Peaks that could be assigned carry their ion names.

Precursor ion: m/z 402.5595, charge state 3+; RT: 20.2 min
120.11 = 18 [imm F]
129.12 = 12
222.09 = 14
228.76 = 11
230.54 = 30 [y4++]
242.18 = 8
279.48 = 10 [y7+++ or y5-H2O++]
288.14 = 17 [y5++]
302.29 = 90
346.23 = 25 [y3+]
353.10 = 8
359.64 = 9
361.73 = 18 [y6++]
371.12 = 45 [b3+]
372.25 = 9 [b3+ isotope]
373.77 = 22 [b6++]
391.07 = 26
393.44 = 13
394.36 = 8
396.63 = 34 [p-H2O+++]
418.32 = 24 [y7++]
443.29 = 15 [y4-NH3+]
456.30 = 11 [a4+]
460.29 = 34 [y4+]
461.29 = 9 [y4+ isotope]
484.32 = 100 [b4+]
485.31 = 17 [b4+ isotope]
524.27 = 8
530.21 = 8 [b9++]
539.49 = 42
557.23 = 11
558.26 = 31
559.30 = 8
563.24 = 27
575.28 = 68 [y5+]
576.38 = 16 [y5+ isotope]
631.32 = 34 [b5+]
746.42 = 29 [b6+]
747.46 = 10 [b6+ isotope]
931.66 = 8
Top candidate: VRDLFDNAKK (0.99)
Elemental formula: C53H88N16O16; Theoretical neutral mass: 1204.6564 Da; Matched intensity: 64%; Taxon: Staphylococcus aureus; Observed mass: 1204.657 Da; Residues the ladder does not order: V1-D3, A8-K9

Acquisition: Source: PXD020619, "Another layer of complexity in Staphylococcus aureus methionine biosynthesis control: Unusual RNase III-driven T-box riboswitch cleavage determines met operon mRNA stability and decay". The biological material was derived from Staphylococcus aureus subsp. aureus str. Newman. Sample conditions: strain: Newman; material: cells; medium: chemically defined medium without methionine; treatment: methionine addition after methionine deprivation; dose: 10 mM methionine; time: 60 min after methionine addition; method: Orbitrap Elite, label-free. Digest: trypsin. Fragmentation type: CID. Low-resolution MS/MS; allow 0.5 m/z on fragment masses.